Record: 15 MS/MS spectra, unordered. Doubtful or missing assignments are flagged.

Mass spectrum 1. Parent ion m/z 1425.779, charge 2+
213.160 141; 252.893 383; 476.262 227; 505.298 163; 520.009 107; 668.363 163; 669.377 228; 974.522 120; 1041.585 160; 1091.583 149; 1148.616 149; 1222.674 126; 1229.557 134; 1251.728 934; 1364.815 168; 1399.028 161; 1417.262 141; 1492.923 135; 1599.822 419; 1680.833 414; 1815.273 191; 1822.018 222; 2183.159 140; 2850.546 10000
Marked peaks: 505.298 (y5+), 668.363 (y6+), 1041.585 (y9+), 1251.728 (y11+), 1364.815 (y12+), 1492.923 (y13+), 1822.018 (y16+), 1091.583 (y19++), 213.160 (b2+), 669.377 (b6+), 1599.822 (b14+), 1417.262 (precursor-NH3++), 2850.546 (precursor+)
Top hit: VLVEDIMTQAEEKLPIFILYGSTIK
Conf.: probable, 90%
Explained intensity: 86%; Protein's organism: Nematostella vectensis

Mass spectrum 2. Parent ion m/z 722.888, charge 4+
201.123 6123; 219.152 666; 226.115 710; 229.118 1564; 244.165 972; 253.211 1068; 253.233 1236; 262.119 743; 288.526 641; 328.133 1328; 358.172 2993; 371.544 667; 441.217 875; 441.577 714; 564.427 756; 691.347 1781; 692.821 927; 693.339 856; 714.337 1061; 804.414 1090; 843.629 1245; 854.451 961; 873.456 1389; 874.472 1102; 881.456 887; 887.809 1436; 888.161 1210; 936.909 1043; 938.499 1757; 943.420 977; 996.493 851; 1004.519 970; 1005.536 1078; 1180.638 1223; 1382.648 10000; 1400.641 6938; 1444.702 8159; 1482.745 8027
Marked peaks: 873.456 (y8+), 691.347 (y14++), 1482.745 (y15+), 229.118 (b2+), 996.493 (b9+), 938.499 (y19-NH3++), 874.472 (b18-H2O++), 201.123 (a2+)
Top hit: DLTSSLLHEIALLTGGSGHLASLLC[+57.0215]GPR
Conf.: uncertain, 60%

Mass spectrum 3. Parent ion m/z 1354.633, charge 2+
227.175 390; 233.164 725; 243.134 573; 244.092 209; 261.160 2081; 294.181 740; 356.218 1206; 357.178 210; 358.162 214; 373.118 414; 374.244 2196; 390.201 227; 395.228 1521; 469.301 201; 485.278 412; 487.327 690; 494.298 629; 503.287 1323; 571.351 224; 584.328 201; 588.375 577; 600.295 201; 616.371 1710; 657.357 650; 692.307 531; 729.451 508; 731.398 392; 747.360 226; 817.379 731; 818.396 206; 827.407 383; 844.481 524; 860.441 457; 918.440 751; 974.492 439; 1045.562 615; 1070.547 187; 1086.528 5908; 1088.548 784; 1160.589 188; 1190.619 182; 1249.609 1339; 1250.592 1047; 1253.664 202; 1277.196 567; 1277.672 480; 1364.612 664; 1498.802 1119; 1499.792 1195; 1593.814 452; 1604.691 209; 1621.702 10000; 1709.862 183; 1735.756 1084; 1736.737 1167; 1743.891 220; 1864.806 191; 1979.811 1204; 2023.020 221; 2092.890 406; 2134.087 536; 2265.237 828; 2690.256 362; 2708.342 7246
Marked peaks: 294.181 (y2+), 395.228 (y3+), 494.298 (y4+), 657.357 (y5+), 918.440 (y7+), 1086.528 (y9+), 1364.612 (y11+), 1621.702 (y13+), 1735.756 (y14+), 1864.806 (y15+), 1979.811 (y16+), 2092.890 (y17+), 261.160 (b2+), 374.244 (b3+), 487.327 (b4+), 616.371 (b5+), 729.451 (b6+), 844.481 (b7+), 1604.691 (y13-NH3+), 1070.547 (b9-NH3+), 233.164 (a2+), 588.375 (a5+), 227.175 (internal IL), 243.134 (internal LE), 244.092 (internal EN), 356.218 (internal ILE), 358.162 (internal ELD), 373.118 (internal PC[+57.0215]D), 469.301 (internal ILEL), 503.287 (internal FILE), 692.307 (internal PATC[+57.0215]YV)
Top hit: LFILELDENPC[+57.0215]DYPATC[+57.0215]YVTFK
Conf.: secure, 99%
Explained intensity: 62%; Protein's organism: Nematostella vectensis

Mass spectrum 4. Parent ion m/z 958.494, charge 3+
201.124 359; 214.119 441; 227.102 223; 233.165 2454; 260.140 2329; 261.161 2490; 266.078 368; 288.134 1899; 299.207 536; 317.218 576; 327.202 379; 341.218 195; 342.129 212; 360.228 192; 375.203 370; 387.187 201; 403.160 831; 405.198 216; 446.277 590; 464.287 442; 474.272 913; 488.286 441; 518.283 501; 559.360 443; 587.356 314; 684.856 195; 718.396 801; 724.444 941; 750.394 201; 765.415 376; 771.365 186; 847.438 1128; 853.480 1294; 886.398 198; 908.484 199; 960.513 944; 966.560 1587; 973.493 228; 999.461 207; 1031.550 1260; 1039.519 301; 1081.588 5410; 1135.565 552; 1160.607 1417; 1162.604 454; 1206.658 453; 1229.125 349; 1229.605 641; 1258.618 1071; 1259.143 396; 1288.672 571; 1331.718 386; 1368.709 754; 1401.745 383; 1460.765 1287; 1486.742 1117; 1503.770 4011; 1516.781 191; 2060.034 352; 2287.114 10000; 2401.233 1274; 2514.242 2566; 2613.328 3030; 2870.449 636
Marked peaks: 405.198 (y3+), 518.283 (y4+), 718.396 (y6+), 847.438 (y7+), 960.513 (y8+), 1031.550 (y9+), 1160.607 (y10+), 1288.672 (y11+), 1401.745 (y12+), 1516.781 (y13+), 973.493 (y17++), 2287.114 (y20+), 1229.125 (y22++), 2514.242 (y23+), 2613.328 (y24+), 261.161 (b2+), 360.228 (b3+), 474.272 (b5+), 587.356 (b6+), 387.187 (y3-H2O+), 1135.565 (y20-NH3++), 233.165 (a2+), 446.277 (a5+), 559.360 (a6+), 201.124 (internal SL), 214.119 (internal VGG), 227.102 (internal PE), 327.202 (internal VGGL), 342.129 (internal PED)
Top hit: IFVGGLPEDATKEDIQEAIESLLEEK
Conf.: secure, 99%
Explained intensity: 51%; Protein's organism: Nematostella vectensis

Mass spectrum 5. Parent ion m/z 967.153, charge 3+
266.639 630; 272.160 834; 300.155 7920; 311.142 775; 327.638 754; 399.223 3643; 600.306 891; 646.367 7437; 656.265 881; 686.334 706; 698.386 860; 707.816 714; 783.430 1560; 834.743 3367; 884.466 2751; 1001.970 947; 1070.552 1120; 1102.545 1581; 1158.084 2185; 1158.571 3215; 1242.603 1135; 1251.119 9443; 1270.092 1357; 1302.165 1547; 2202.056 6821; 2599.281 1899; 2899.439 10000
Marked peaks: 646.367 (y5+), 783.430 (y6+), 884.466 (y7+), 1070.552 (y8+), 600.306 (y9++), 686.334 (y11++), 2202.056 (y18+), 1158.084 (y19++), 1251.119 (y20++), 300.155 (b3+), 399.223 (b4+), 698.386 (b6+), 1242.603 (y20-NH3++), 272.160 (a3+), 2899.439 (precursor+)
Top hit: DALVWLSLMKEELGDEWTHPNLFR
Conf.: probable, 90%
Explained intensity: 76%; Protein's organism: Nematostella vectensis

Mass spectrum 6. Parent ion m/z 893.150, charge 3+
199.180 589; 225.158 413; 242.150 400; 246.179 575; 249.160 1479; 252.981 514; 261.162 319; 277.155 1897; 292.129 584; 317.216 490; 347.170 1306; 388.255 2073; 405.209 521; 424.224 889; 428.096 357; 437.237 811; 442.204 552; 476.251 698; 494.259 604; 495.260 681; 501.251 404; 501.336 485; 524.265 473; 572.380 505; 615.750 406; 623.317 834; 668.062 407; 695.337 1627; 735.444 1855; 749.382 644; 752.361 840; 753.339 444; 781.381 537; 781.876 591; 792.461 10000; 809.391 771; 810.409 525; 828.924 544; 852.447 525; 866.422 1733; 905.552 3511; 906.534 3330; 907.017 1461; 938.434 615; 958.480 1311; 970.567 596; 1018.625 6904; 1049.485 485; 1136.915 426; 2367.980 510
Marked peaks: 246.179 (y2+), 317.216 (y3+), 388.255 (y4+), 501.336 (y5+), 572.380 (y6+), 735.444 (y7+), 792.461 (y8+), 905.552 (y9+), 1018.625 (y10+), 906.534 (y18++), 277.155 (b2+), 424.224 (b3+), 495.260 (b4+), 623.317 (b5+), 809.391 (b6+), 866.422 (b7+), 249.160 (a2+), 242.150 (internal AAV), 292.129 (internal GYA), 347.170 (internal FAQ), 437.237 (internal PPLE)
Top hit: YIFAQWGPPLESNGVLLGYAIAAVK
Conf.: secure, 99%
Explained intensity: 70%; Protein's organism: Nematostella vectensis

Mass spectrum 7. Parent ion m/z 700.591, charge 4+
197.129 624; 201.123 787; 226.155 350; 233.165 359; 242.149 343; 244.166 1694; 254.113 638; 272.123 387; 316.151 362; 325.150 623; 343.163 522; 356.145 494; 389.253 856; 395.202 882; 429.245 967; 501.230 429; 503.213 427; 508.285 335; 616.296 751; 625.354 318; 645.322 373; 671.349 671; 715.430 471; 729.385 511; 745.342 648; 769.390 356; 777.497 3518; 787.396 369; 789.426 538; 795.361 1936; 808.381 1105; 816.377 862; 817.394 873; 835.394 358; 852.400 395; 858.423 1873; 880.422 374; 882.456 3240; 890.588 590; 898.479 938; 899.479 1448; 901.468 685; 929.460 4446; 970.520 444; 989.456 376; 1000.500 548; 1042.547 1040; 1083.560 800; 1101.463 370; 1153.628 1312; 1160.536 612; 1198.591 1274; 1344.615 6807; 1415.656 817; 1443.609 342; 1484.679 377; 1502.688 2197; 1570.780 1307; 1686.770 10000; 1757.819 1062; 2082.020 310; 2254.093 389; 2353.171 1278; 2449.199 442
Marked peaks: 244.166 (y2+), 429.245 (y4+), 645.322 (y6+), 808.381 (y7+), 1160.536 (y11+), 1344.615 (y13+), 1415.656 (y14+), 1502.688 (y15+), 795.361 (y16++), 1686.770 (y17+), 1757.819 (y18+), 616.296 (b5+), 729.385 (b6+), 858.423 (b7+), 929.460 (b8+), 1042.547 (b9+), 226.155 (y2-H2O+), 1484.679 (y15-H2O+), 901.468 (a8+), 254.113 (internal PSS-H2O), 272.123 (internal PSS), 343.163 (internal APSS), 356.145 (internal PEE), 503.213 (internal PEEF), 745.342 (internal PEEFLE)
Top hit: LPEEFLEALAPSSAPSSGHAYTDGQPK
Conf.: secure, 99%
Explained intensity: 57%; Protein's organism: Nematostella vectensis

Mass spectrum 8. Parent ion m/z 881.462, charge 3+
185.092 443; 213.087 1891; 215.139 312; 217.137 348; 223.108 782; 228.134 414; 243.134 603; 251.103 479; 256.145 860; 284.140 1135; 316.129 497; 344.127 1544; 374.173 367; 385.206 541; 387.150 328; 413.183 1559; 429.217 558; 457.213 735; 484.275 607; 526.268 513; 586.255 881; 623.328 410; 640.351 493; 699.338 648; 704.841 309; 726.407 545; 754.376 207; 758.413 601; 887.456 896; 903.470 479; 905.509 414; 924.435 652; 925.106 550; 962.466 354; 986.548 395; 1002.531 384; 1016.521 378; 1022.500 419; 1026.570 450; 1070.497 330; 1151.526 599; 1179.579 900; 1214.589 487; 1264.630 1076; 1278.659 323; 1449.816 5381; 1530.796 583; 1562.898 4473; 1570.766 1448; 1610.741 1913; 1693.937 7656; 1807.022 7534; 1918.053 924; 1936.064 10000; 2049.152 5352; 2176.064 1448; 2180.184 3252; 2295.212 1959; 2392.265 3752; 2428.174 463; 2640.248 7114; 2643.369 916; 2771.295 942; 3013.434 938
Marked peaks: 640.351 (y5+), 1449.816 (y13+), 1562.898 (y14+), 1693.937 (y15+), 1807.022 (y16+), 1936.064 (y17+), 2049.152 (y18+), 2180.184 (y19+), 2295.212 (y20+), 2392.265 (y21+), 251.103 (b2+), 429.217 (y3-NH3+), 526.268 (y4-NH3+), 623.328 (y5-NH3+), 1918.053 (y17-H2O+), 223.108 (a2+), 185.092 (internal SP), 213.087 (internal PD), 215.139 (internal LT), 228.134 (internal NL), 243.134 (internal LE), 344.127 (internal PDM), 374.173 (internal MLE), 457.213 (internal PDML), 586.255 (internal PDMLE), 699.338 (internal PDMLEL)
Top hit: YSPDMLELMLPAISNLTLPPRDR
Conf.: probable, 90%
Explained intensity: 65%; Protein's organism: Nematostella vectensis

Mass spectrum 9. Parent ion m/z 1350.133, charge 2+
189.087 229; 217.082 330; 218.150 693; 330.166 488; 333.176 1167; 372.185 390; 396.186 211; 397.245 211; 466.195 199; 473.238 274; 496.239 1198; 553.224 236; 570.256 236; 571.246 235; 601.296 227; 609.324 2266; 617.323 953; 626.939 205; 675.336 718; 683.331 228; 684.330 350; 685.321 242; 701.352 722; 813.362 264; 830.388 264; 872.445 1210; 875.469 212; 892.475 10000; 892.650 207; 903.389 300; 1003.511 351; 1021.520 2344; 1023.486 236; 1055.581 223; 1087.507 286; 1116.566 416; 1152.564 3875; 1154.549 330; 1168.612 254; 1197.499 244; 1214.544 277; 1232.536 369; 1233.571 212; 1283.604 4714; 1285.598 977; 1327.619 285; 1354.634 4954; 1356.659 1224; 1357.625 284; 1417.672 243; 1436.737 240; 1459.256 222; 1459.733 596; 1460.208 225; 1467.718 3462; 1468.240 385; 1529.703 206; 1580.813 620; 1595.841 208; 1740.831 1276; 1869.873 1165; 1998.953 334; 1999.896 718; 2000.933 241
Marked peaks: 218.150 (y2+), 333.176 (y3+), 496.239 (y4+), 609.324 (y5+), 892.475 (y8+), 1021.520 (y9+), 1152.564 (y10+), 1283.604 (y11+), 1354.634 (y12+), 1467.718 (y13+), 1580.813 (y14+), 1740.831 (y15+), 1869.873 (y16+), 217.082 (b2+), 330.166 (b3+), 701.352 (b7+), 830.388 (b8+), 1232.536 (b11+), 1003.511 (y9-H2O+), 1233.571 (y22-NH3++), 570.256 (b6-H2O+), 683.331 (b7-H2O+), 813.362 (b8-NH3+), 1214.544 (b11-H2O+), 1327.619 (b12-H2O+), 1529.703 (b14-H2O+), 189.087 (a2+), 372.185 (internal LSGN), 397.245 (internal PSVL), 675.336 (internal PSVLYD)
Top hit: SELSGNLEEC[+57.0215]LLAMMEPSVLYDAK
Conf.: secure, 99%
Explained intensity: 77%; Protein's organism: Nematostella vectensis

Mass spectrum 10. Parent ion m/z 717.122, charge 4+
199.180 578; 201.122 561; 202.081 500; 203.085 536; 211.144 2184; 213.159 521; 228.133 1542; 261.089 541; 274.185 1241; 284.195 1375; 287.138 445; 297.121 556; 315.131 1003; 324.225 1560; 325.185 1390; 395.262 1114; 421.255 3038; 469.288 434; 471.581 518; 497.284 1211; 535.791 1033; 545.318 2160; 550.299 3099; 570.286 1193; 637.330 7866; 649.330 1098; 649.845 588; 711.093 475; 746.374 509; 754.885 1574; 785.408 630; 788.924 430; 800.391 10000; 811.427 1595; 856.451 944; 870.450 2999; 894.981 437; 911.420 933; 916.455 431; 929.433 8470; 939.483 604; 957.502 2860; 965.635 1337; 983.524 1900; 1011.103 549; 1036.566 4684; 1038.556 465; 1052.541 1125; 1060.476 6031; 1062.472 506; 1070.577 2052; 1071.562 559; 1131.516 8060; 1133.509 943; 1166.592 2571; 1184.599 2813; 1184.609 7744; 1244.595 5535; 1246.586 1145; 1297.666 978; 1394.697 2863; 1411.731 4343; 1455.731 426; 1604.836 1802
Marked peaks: 274.185 (y2+), 421.255 (y3+), 550.299 (y4+), 637.330 (y5+), 800.391 (y6+), 929.433 (y7+), 1060.476 (y8+), 1131.516 (y9+), 1244.595 (y10+), 213.159 (b2+), 497.284 (b4+), 870.450 (b7+), 983.524 (b8+), 1070.577 (b9+), 535.791 (b9++), 1184.609 (b10+), 1411.731 (b12+), 754.885 (b13++), 811.427 (b14++), 911.420 (y7-H2O+), 1052.541 (b9-H2O+), 1166.592 (b10-H2O+), 1394.697 (b12-NH3+), 746.374 (b13-NH3++), 1604.836 (b14-NH3+), 894.981 (b16-NH3++), 469.288 (a4+), 201.122 (internal LS), 202.081 (internal SN), 203.085 (internal AM), 211.144 (internal PL), 228.133 (internal NI), 261.089 (internal ME), 324.225 (internal PLL), 325.185 (internal INP), 395.262 (internal PLLA)
Top hit: IVFHPEFLSNINPLLAMEYSEFVR
Conf.: secure, 99%
Explained intensity: 77%; Protein's organism: Nematostella vectensis

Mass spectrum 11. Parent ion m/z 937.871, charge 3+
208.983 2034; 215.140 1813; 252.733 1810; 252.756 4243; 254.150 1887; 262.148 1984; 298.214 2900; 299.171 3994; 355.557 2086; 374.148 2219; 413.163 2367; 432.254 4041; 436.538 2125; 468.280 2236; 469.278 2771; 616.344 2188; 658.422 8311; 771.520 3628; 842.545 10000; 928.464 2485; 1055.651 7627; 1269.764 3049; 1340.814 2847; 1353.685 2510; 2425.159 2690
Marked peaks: 262.148 (y2+), 432.254 (y4+), 658.422 (y6+), 771.520 (y7+), 842.545 (y8+), 1055.651 (y10+), 1269.764 (y12+), 1340.814 (y13+), 299.171 (b3+), 469.278 (b5+), 616.344 (b6+), 1353.685 (b14-NH3+), 215.140 (internal LT), 254.150 (internal PGV), 468.280 (internal PGVLT)
Top hit: GLQLGFTPGVLTDATATLNVALLLAVSR
Conf.: probable, 90%
Explained intensity: 70%; Protein's organism: Nematostella vectensis

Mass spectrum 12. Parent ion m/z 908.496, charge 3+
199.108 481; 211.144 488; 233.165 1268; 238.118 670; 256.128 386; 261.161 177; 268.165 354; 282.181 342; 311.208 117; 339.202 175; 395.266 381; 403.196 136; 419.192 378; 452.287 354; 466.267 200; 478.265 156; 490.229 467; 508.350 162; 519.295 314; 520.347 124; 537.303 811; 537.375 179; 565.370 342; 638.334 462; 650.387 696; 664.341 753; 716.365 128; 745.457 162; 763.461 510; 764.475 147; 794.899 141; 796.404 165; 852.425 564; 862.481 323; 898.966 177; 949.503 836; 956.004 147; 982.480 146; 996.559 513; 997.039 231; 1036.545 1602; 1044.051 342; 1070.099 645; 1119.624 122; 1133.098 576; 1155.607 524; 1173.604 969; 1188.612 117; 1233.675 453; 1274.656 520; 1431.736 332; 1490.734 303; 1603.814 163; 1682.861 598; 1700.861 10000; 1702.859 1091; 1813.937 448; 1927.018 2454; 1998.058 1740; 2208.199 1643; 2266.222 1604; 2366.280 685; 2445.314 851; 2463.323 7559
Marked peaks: 478.265 (y4+), 664.341 (y5+), 862.481 (y7+), 949.503 (y8+), 1036.545 (y9+), 1173.604 (y10+), 1274.656 (y11+), 1490.734 (y13+), 1603.814 (y14+), 1700.861 (y15+), 1813.937 (y16+), 1927.018 (y17+), 1998.058 (y18+), 2208.199 (y20+), 1133.098 (y21++), 2366.280 (y22+), 2463.323 (y23+), 261.161 (b2+), 1155.607 (y10-H2O+), 1682.861 (y15-H2O+), 898.966 (y16-NH3++), 2445.314 (y23-H2O+), 233.165 (a2+), 199.108 (internal PT), 211.144 (internal LP), 238.118 (internal PTG-H2O), 256.128 (internal PTG), 268.165 (internal GPL), 282.181 (internal PLA), 339.202 (internal GPLA), 395.266 (internal PLAL), 466.267 (internal PTGPL), 490.229 (internal WTTT), 508.350 (internal PLALL), 537.303 (internal PTGPLA)
Top hit: FLPTGPLALLPLSETHSSVVWTTTR
Conf.: secure, 99%
Explained intensity: 79%; Protein's organism: Nematostella vectensis

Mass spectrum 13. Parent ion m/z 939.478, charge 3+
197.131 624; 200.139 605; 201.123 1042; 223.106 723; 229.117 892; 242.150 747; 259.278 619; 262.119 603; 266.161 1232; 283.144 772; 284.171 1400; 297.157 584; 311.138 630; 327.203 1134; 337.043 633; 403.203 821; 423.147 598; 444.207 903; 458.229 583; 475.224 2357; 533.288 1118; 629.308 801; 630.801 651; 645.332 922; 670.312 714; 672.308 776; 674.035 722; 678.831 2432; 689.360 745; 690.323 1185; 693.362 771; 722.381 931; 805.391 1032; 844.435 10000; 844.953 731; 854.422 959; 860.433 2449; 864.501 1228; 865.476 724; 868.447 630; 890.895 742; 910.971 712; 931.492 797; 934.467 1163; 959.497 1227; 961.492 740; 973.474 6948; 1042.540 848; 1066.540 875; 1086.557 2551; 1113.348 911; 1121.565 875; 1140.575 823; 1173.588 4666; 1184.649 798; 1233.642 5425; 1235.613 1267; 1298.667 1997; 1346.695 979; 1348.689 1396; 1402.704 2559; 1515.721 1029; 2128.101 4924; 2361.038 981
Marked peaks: 533.288 (y4+), 844.435 (y7+), 973.474 (y8+), 1086.557 (y9+), 1173.588 (y10+), 860.433 (b7+), 959.497 (b8+), 1402.704 (b12+), 1042.540 (b9-H2O+), 444.207 (internal TNID), 458.229 (internal QSIE)
Top hit: FDDNRLVVTNIDIQSIEPVDLNMR
Conf.: probable, 90%
Explained intensity: 37%; Protein's organism: Nematostella vectensis

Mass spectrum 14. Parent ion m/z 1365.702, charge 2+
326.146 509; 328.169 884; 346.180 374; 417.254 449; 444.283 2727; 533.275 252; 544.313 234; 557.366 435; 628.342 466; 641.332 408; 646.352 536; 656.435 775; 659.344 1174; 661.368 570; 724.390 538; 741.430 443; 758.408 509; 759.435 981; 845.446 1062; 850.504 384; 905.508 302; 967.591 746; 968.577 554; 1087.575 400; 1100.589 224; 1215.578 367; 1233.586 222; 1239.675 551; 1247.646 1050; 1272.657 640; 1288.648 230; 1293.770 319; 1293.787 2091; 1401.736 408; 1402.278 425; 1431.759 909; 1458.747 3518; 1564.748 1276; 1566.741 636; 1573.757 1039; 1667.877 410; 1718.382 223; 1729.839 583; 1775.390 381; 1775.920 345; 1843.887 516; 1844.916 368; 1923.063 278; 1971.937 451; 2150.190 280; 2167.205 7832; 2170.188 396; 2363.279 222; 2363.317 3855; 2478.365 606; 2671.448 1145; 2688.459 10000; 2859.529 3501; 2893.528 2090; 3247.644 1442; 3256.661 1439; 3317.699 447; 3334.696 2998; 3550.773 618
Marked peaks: 661.368 (y6+), 1247.646 (y11+), 1458.747 (y13+), 1573.757 (y14+), 1729.839 (y16+), 1843.887 (y17+), 1971.937 (y18+), 646.352 (b7+), 759.435 (b8+), 1272.657 (b13+), 628.342 (b7-H2O+), 741.430 (b8-H2O+)
Top hit: LSGFGLAIQNGVDPNPENFVC[+57.0215]AGIIK
Conf.: probable, 90%
Explained intensity: 15%; Protein's organism: Nematostella vectensis

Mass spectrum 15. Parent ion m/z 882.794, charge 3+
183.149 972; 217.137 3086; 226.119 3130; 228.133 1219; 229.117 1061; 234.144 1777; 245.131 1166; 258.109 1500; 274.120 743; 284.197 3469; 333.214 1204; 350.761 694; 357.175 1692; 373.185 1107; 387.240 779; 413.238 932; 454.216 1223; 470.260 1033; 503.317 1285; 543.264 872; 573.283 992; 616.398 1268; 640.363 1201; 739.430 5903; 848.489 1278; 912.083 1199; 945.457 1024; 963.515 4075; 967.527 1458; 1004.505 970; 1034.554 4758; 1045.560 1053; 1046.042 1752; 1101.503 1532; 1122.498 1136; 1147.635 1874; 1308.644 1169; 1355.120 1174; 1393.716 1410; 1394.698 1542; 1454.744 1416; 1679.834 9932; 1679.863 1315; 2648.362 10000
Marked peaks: 234.144 (y2+), 333.214 (y3+), 503.317 (y5+), 616.398 (y6+), 848.489 (y8+), 963.515 (y9+), 1034.554 (y10+), 1147.635 (y11+), 1454.744 (y13+), 1679.863 (y15+), 284.197 (b3+), 640.363 (b6+), 739.430 (b7+), 967.527 (b9+), 945.457 (y17-H2O++), 357.175 (internal VEQ), 373.185 (internal PQF), 470.260 (internal LVEQ)
Top hit: AVLVEQVPMPQFC[+57.0215]LADTMLGLVSK
Conf.: secure, 99%
Explained intensity: 42%; Protein's organism: Nematostella vectensis

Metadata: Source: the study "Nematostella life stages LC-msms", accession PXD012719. The sample was taken from Nematostella vectensis. Enzyme used for proteolysis: trypsin. Instrument: Q Exactive. Processing: isotope clusters collapsed and converted to charge 1; other peaks left as measured.